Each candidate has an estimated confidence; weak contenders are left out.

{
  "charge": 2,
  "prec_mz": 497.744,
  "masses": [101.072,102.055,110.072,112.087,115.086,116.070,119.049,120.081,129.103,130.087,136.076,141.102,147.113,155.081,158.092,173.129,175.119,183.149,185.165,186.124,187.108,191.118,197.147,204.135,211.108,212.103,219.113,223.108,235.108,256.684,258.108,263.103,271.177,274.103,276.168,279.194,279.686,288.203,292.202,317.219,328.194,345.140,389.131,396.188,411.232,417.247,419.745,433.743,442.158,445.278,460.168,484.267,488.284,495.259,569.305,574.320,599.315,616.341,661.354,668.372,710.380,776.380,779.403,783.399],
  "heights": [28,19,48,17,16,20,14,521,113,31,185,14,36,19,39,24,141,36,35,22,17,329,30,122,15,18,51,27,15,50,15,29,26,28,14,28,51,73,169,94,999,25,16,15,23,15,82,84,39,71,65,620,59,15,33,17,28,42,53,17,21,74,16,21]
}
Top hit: AFDSEGAIGK (very high)
Chemical formula: C43H67N11O16 | Cleavages seen: 7 of 9 | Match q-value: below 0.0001 | Protein: Uncharacterized protein (NCU06597, Q7S9R8) | Protein's organism: Neurospora crassa | Observed mass: 993.473 Da
Marked peaks: imm E at 102.055 | imm F at 120.081 | y1-H2O at 129.103 | y1-NH3 at 130.087 | y1 at 147.113 | y2-H2O at 186.124 | y2-NH3 at 187.108 | a2 at 191.118 | y2 at 204.135 | b2 at 219.113 | int(EGA) at 258.108 | int(SEG) at 274.103 | y3 at 317.219 | int(SEGA) at 345.140 | int(DSEG) at 389.131 | y5 at 445.278 | y6 at 574.320 | y7 at 661.354 | y8 at 776.380

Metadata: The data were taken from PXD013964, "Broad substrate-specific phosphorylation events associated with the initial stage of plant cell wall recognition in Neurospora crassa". The sample was taken from Neurospora crassa. Recorded for this sample: strain: FGSC 2489; genotype: wild type; medium: Vogel's salts, pre-grown on 2% sucrose; treatment: D-galacturonic acid + L-rhamnose; dose: 1 mM each; time: 2 minute. Enzyme used for proteolysis: trypsin. Instrument: Q Exactive.